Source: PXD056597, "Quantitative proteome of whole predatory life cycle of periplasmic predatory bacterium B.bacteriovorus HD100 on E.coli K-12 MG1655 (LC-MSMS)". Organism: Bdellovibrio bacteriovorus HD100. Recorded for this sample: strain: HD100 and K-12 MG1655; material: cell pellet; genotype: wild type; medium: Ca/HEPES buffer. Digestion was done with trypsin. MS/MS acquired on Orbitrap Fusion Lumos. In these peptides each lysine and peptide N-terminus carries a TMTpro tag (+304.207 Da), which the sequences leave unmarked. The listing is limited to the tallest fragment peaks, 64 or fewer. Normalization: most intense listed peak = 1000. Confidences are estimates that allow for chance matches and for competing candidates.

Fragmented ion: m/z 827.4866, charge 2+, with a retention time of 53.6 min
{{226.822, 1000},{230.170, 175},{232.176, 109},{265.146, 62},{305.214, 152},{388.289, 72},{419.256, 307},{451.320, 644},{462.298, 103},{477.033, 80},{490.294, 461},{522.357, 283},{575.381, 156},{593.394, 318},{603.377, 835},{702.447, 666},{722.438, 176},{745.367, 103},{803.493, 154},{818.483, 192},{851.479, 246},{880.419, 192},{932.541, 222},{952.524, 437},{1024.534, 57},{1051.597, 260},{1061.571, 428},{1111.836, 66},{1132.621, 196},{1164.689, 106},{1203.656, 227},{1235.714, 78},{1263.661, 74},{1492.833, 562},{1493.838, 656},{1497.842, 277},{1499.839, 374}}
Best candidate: NALVTEEAAK
Probability: 0.99
Other possibilities: n/a
Formula: C60[13C]14H126N14[15N]4O23 | Theoretical neutral mass: 1652.9594 Da | Explained intensity: 63% | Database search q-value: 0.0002 | From protein: histidine kinase (cheA, Q6MQA1) | Position in protein: 354-363 | Organism: Bdellovibrio bacteriovorus | Measured neutral mass: 1652.959 Da
Fragment ions: 603.377 [b3] | 702.447 [b4] | 451.320 [y1] | 490.294 [b2] | 952.524 [y6] | 1061.571 [b7] | 593.394 [y3] | 419.256 [b1] | 522.357 [y2] | 1051.597 [y7] | 851.479 [y5] | 1203.656 [b9] | 932.541 [b6] | 1132.621 [b8] | 818.483 [parent-H2O++] | 722.438 [y4] | 575.381 [a3] | 803.493 [b5] | 305.214 [tag ion] | 1164.689 [y8] | 462.298 [a2] | 1235.714 [y9]